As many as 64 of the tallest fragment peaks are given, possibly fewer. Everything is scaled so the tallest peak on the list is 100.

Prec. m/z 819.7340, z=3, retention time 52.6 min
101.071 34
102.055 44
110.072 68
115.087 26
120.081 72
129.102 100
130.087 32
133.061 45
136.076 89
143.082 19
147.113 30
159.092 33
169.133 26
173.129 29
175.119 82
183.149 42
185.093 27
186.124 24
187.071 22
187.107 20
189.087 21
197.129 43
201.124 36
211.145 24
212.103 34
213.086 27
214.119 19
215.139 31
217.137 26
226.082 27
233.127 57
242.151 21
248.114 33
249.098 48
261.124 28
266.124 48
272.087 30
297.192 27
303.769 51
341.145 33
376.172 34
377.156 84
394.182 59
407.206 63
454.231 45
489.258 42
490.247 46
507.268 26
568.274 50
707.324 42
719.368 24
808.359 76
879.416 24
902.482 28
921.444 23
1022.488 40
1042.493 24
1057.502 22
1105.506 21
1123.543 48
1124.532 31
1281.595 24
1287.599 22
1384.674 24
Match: QHQIPGGLENPYTTLTANDMTR
Posterior probability: 90%
Modified residues: none | Molecular formula: C104H165N31O36S | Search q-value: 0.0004 | Organism: Drosophila melanogaster
Peak labels:
175.119: y1
407.206: y3
808.359: y7
921.444: y8
1022.488: y9
1123.543: y10
266.124: b2
394.182: b3
507.268: b4
248.114: b2-H2O
249.098: b2-NH3
376.172: b3-H2O
377.156: b3-NH3
489.258: b4-H2O
1057.502: b10-NH3
101.071: a1
183.149: internal IP-CO
197.129: internal TL-H2O
211.145: internal IP
212.103: internal NP
215.139: internal TL
233.127: internal PY-CO
242.151: internal QI
261.124: internal PY
341.145: internal ENP
454.231: internal LENP
568.274: internal PGGLEN
102.055: Imm-E
110.072: Imm-H
136.076: Imm-Y

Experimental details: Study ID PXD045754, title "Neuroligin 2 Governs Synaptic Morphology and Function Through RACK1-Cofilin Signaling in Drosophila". The sample under study is from Drosophila melanogaster. Sample details: extract: affinity pull-down. The protease here was trypsin. Which instrument and fragmentation? Q Exactive and HCD.